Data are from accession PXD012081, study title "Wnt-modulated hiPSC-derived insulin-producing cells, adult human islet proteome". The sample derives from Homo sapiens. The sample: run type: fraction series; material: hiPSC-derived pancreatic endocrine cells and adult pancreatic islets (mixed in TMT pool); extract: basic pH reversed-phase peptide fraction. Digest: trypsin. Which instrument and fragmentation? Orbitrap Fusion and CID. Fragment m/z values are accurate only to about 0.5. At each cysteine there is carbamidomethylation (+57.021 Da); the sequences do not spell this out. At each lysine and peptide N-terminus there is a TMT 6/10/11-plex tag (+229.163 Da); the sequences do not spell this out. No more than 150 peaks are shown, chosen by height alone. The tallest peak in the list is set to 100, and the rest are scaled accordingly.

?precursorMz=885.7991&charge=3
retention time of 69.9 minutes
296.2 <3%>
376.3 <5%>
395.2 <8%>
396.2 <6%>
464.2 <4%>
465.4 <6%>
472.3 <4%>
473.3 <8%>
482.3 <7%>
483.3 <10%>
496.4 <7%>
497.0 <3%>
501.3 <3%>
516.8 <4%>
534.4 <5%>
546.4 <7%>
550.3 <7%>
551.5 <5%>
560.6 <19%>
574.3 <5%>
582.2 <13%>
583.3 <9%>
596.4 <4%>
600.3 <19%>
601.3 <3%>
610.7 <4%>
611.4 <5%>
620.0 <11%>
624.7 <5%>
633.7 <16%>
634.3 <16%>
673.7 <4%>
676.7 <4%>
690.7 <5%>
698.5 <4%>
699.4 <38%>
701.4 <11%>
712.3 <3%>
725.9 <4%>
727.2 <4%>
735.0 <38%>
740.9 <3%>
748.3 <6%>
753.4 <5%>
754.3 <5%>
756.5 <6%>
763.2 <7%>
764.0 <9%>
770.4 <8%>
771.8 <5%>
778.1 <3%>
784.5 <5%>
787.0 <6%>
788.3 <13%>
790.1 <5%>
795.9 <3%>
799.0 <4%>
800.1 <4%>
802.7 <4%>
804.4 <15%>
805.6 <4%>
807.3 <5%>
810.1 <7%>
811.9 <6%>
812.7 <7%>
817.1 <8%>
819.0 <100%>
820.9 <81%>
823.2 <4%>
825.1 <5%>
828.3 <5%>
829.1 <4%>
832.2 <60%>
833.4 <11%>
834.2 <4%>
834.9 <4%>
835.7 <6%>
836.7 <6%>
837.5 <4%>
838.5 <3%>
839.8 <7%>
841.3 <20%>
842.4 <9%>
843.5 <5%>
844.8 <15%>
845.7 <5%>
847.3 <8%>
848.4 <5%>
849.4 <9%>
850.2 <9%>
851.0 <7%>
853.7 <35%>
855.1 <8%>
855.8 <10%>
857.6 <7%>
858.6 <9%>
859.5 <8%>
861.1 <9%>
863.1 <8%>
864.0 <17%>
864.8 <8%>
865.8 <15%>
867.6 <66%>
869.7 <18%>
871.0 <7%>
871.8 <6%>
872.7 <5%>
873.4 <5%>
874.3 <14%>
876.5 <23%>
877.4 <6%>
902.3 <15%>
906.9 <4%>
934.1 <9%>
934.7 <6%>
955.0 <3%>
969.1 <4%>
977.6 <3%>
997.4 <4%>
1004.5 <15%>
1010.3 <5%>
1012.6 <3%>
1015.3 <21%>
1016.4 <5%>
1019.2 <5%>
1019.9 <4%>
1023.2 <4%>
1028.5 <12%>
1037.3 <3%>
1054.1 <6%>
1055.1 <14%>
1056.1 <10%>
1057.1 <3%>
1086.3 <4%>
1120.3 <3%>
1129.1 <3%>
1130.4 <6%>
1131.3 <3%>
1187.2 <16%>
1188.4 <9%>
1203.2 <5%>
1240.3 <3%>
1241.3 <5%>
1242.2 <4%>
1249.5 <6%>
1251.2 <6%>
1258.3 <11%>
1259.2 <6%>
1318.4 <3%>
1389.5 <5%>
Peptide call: KQTESSFMAGDINSTPTLNR (firm, 99%)
Modified residues: only the fixed ones | Chemical formula: C107[13C]8H189N29[15N]2O38S | Mass error: +0.6 ppm | Share of listed intensity explained: 25% | Protein match: Adhesion G protein-coupled receptor L1 (ADGRL1, O94910) | Species: Homo sapiens
Peak assignments: 582.2 y5-H2O, 600.3 y5, 601.3 y5 iso1, 633.7 b7++, 699.4 b8++, 701.4 y6, 735.0 b9++, 788.3 y7 or a3, 820.9 b11++, 855.8 y16++, 902.3 y8, 1004.5 a5, 1015.3 y9, 1016.4 y9 iso1, 1028.5 b15++, 1130.4 y10, 1131.3 y10 iso1, 1187.2 y11, 1258.3 y12, 1259.2 y12 iso1, 1389.5 y13